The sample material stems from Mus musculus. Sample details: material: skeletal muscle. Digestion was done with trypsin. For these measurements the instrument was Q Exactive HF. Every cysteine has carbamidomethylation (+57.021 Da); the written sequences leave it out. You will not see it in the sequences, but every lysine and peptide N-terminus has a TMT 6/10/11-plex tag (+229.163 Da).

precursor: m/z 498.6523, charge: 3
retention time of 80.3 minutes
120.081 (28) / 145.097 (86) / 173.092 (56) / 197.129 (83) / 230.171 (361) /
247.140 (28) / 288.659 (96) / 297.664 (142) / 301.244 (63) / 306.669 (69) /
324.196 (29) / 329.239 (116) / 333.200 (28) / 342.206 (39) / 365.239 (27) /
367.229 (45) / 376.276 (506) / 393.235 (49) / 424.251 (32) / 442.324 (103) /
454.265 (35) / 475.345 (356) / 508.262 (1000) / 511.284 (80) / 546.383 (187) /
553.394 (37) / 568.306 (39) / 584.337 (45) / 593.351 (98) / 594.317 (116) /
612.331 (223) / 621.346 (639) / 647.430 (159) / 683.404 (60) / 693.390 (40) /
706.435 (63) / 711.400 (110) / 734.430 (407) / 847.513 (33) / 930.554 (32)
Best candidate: YDILLTAVK [high, 99%]
Formula: C65[13C]8H122N12[15N]2O18
Theoretical neutral mass: 1492.9271 Da
Error: +5.4 ppm
Matched intensity: 71%
Bonds covered: 8 of 8
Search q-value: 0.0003
Source protein: Methionine aminopeptidase 2 (Metap2, O08663)
Measured neutral mass: 1492.935 Da
Stretches of unproven order: none
Peak annotations: internal TA-CO at 145.097 | internal TA at 173.092 | intact tag at 230.171 | a1 at 365.239 | y1 at 376.276 | b1 at 393.235 | y2 at 475.345 | b2 at 508.262 | y3 at 546.383 | a3 at 593.351 | b3 at 621.346 | y4 at 647.430 | a4 at 706.435 | b4 at 734.430 | b5 at 847.513 | b6-H2O at 930.554